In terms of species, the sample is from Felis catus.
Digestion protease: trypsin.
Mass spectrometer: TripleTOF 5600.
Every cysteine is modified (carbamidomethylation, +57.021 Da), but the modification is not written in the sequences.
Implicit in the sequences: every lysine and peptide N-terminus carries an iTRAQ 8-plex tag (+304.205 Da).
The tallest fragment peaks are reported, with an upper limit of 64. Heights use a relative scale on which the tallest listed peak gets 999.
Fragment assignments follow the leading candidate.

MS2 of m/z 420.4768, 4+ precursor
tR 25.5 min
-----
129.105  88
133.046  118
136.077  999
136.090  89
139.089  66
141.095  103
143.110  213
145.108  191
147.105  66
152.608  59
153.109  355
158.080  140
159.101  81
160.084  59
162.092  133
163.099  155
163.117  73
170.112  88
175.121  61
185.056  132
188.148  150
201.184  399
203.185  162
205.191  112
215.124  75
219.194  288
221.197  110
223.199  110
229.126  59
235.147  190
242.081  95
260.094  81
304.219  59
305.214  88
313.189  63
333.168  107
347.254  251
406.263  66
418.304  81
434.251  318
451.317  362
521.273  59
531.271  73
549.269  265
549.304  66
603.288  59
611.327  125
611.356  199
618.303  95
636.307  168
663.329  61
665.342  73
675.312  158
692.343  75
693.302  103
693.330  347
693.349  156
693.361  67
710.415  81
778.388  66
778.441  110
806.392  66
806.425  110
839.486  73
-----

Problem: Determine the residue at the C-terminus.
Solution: Residue: lysine (K).

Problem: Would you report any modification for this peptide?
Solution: No, nothing to report.

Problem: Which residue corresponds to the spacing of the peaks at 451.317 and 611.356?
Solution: The spacing comes out at 160.039. That corresponds to cysteine (C) with carbamidomethylation, residue mass 160.031.

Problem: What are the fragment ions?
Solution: y1 +K (451.317), y2 +C (611.356), y3 +V (710.415), b1 +E (434.251), b3 +DS (636.307), b4 +G (693.330), b5 +L (806.425), b2-H2O (531.271), b3-H2O (618.303), b4-H2O (675.312), a1 (406.263), a4 (665.342), imm Y (136.077), intact tag (305.214)

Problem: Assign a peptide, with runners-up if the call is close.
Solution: EDSGLYVCK
Posterior probability: 99%

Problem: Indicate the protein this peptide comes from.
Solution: Titin (TTN, A0ABI8A553), residues 3996 to 4004.